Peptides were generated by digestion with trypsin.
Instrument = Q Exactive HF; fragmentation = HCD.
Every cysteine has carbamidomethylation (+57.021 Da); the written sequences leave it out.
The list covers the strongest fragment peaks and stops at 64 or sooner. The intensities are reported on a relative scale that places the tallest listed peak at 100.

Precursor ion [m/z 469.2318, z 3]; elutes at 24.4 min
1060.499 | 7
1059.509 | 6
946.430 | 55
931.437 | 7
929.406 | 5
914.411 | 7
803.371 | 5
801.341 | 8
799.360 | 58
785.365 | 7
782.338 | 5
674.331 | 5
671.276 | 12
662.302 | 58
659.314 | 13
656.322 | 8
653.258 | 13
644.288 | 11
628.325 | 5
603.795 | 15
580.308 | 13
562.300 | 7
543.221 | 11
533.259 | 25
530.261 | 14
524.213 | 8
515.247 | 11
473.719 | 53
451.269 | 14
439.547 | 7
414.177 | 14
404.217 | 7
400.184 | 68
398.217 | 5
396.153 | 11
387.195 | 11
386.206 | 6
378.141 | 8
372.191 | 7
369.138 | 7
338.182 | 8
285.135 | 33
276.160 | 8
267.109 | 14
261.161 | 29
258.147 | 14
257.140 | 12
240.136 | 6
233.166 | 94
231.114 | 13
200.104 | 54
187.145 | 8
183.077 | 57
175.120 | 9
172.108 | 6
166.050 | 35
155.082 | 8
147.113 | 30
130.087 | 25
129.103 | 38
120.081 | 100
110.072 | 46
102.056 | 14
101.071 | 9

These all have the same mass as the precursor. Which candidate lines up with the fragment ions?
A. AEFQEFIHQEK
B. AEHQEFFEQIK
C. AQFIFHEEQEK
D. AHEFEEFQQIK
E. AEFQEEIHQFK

Final answer: C, AQFIFHEEQEK. A count of matched b and y ions gives 3 for A, 1 for B, 13 for C, 1 for D and 1 for E.

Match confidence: 99%
Labelled peaks:
ion	m/z
y1	147.113
y2	276.160
y3	404.217
y4	533.259
y5	662.302
y6	799.360
y6 2+	400.184
y7	946.430
y7 2+	473.719
y8	1059.509
y8 2+	530.261
y9 2+	603.795
b2	200.104
y1-H2O	129.103
y1-NH3	130.087
y2-H2O	258.147
y3-H2O	386.206
y4-H2O	515.247
y5-H2O	644.288
y6-NH3	782.338
y7-NH3	929.406
y10-NH3 2+	659.314
b2-NH3	183.077
a2	172.108
int(FI-CO)	233.166
int(FH-CO)	257.140
int(FI)	261.161
int(HE)	267.109
int(FH)	285.135
int(HEE-H2O)	378.141
int(HEE)	396.153
int(IFH)	398.217
int(FHE)	414.177
int(HEEQ)	524.213
int(FHEE)	543.221
imm. Q	101.071
imm. E	102.056
imm. H	110.072
imm. F	120.081